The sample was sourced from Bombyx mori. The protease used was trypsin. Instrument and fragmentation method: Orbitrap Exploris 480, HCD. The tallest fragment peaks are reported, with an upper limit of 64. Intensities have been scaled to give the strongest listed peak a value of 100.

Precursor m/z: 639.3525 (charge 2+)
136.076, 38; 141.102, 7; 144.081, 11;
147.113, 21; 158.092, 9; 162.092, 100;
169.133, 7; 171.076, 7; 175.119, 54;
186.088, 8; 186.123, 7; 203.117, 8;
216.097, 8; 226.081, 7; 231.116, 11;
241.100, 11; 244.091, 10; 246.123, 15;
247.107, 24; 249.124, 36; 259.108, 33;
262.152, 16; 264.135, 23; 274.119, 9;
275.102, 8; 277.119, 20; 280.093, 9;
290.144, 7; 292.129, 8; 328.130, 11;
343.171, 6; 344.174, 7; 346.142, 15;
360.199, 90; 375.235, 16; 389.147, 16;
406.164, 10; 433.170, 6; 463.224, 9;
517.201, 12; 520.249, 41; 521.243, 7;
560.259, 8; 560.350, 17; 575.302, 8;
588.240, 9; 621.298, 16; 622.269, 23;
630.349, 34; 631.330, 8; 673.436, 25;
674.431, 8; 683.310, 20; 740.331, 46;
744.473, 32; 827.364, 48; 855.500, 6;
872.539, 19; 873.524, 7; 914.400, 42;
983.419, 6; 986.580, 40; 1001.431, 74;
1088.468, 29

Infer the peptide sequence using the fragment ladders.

Precursor m/z 639.3525, charge 2+, neutral mass 1276.690 Da.

From the C-terminus, the y series, with water plus one proton (19.018) as its origin:
y1 175.119: +156.101 = R
y2 262.152: +87.033 = S
y3 375.235: +113.083 = L/I
y4 560.350: +185.115 = K(+57.02)
y5 673.436: +113.086 = L/I
y6 744.473: +71.037 = A
y7 872.539: +128.066 = Q
y8 986.580: +114.041 = N
Last y ion to whole peptide (MH+): 291.12 = maybe Q + Y; order not shown

Result: <291.12>NQALK(cam)LSR, incomplete where a mass is shown. L stands for leucine or isoleucine, which have the same mass.

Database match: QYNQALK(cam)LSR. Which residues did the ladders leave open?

QY accounts for the 291.12 gap (calc. 291.122).
The whole peptide comes to 1276.689 Da, against 1276.690 measured.

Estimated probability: 90%
Peak identities: 136.08 immonium Y, 158.09 y1-NH3, 175.12 y1, 262.15 y2, 264.14 a2, 274.12 b2-H2O, 275.10 b2-NH3, 292.13 b2, 375.24 y3, 389.15 b3-NH3, 517.20 b4-NH3, 560.35 y4, 588.24 b5-NH3, 630.35 prec-H2O++, 673.44 y5, 744.47 y6, 855.50 y7-NH3, 872.54 y7, 986.58 y8